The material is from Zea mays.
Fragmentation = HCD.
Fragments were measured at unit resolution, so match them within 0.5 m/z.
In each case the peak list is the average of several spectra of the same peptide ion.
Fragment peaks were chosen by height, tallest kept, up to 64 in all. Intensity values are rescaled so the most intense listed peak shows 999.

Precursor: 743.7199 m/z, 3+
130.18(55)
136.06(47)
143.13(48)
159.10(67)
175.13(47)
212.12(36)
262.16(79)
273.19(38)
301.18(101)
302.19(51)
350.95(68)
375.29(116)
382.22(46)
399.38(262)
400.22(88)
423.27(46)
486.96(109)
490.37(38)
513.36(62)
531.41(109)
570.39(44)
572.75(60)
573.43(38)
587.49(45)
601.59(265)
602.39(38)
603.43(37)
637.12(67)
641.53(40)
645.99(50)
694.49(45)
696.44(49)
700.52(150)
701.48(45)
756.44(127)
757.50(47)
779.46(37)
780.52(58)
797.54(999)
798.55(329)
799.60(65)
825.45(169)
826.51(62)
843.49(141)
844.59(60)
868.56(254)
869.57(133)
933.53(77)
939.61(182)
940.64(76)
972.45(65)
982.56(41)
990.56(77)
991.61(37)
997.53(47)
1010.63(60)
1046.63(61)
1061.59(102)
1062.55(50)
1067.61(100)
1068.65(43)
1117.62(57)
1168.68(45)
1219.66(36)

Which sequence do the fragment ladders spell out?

The 3+ precursor at m/z 743.7199 corresponds to a neutral mass of 2228.138 Da.

y series, read from the C-terminus, starting from water plus a proton (19.018):
y1 175.13: +156.11 = R
y2 262.16: +87.03 = S
y3 375.29: +113.13 = L/I
y4 490.37: +115.08 = D
y6 700.52: +210.15 = perhaps L/I + P (order unknown)
y7 797.54: +97.02 = P
y8 868.56: +71.02 = A
y9 939.61: +71.05 = A
y10 1010.63: +71.02 = A
y11 1067.61: +56.98 = G
y12 1168.68: +101.07 = T
Last y -> MH+ (whole peptide): 1060.47 = a gap that this step does not resolve

Here is the b series, read from the N-terminus and starting from a proton (1.007):
b2 301.18: +300.17 = perhaps H + Y, or N + W (order unknown)
b4 513.36: +212.18 = perhaps D + P, or L/I + V (order unknown)
b5 570.39: +57.03 = G
b6 756.44: +186.05 = W
b7 843.49: +87.05 = S
b8 990.56: +147.07 = F
b9 1061.59: +71.03 = A
b11 1219.66: +158.07 = perhaps A + S, or G + T (order unknown)

From these steps alone: (300.17 Da)(212.18 Da)GWSFATGAAAP(210.15 Da)DLSR. L = Leu or Ile.

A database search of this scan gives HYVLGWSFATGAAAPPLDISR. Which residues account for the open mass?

- HY: calculated 300.122, observed 300.17
- VL: calculated 212.152, observed 212.18
- PL: calculated 210.137, observed 210.15
The whole peptide comes to 2228.138 Da, against 2228.138 measured.

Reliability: high
Matched peaks:
ion	m/z
y1	175.13
y2	262.16
y3	375.29
y4	490.37
y6	700.52
y7	797.54
y7 2+	399.38
y8	868.56
y9	939.61
y10	1010.63
y11	1067.61
y12	1168.68
y20 2+	1046.63
b2	301.18
b4	513.36
b5	570.39
b6	756.44
b7	843.49
b8	990.56
b9	1061.59
b9 2+	531.41
b11	1219.66
b12 2+	645.99
y7-H2O	779.46
y7-NH3	780.52
b3-H2O	382.22
b7-H2O	825.45
b8-H2O	972.45
b8-H2O 2+	486.96
b11-H2O 2+	601.59
a2	273.19
imm Y	136.06
imm W	159.10
y6 iso1	701.48
b6 iso1	757.50
y7 iso1	798.55
b7-H2O iso1	826.51
b7 iso1	844.59
y8 iso1	869.57
y9 iso1	940.64
b8 iso1	991.61
b9 iso1	1062.55
y11 iso1	1068.65